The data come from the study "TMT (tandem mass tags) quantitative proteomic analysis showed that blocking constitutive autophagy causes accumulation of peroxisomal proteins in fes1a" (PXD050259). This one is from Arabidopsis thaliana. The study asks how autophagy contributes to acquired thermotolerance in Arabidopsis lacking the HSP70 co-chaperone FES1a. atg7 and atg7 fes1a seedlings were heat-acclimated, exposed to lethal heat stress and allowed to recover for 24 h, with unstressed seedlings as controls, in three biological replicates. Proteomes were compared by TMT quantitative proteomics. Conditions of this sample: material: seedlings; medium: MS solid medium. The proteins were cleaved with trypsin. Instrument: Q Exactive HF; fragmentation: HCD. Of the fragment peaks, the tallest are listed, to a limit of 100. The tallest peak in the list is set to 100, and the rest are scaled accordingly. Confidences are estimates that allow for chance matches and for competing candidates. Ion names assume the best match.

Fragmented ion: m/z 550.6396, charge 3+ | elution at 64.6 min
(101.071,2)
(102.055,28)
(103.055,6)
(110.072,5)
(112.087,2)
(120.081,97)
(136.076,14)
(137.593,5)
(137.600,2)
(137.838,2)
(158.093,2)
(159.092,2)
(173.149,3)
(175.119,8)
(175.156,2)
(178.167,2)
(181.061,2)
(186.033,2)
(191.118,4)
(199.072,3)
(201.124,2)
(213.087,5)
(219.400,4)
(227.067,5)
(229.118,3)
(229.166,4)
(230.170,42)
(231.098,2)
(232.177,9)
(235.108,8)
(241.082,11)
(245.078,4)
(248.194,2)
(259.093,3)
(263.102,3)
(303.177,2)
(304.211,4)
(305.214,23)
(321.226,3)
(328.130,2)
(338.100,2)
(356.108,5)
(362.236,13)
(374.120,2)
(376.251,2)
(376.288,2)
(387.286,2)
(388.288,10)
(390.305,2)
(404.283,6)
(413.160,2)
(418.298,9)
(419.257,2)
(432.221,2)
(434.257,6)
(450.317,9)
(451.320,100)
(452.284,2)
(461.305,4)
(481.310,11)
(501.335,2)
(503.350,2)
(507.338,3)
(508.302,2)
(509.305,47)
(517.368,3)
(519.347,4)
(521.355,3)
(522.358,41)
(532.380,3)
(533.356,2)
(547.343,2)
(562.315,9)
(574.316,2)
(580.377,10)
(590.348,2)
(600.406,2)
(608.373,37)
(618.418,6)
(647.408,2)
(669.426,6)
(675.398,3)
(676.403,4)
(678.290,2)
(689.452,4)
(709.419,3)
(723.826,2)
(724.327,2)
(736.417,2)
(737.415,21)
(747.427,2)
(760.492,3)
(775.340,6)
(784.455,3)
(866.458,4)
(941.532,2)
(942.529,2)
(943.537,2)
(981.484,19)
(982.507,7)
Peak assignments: y1 451.320, y2 522.358, y3 669.426, y4 784.455, b1 362.236, b2 509.305, b3 608.373, b4 737.415, b5 866.458, b6 981.484, a2 481.310, a3 580.377, a4 709.419, VE-CO internal 201.124, ED-H2O internal 227.067, VE internal 229.118, EE-CO internal 231.098, DF-CO internal 235.108, EE-H2O internal 241.082, ED internal 245.078, EE internal 259.093, DF internal 263.102, EED-H2O internal 356.108, EED internal 374.120, imm(E) 102.055, imm(F) 120.081, intact tag 305.214
Best candidate: [TMTpro]-GFVEEDFAK[TMTpro] (99%)
Error: +0.7 ppm | Intensity explained: 64% | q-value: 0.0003 | Observed mass: 1648.897 Da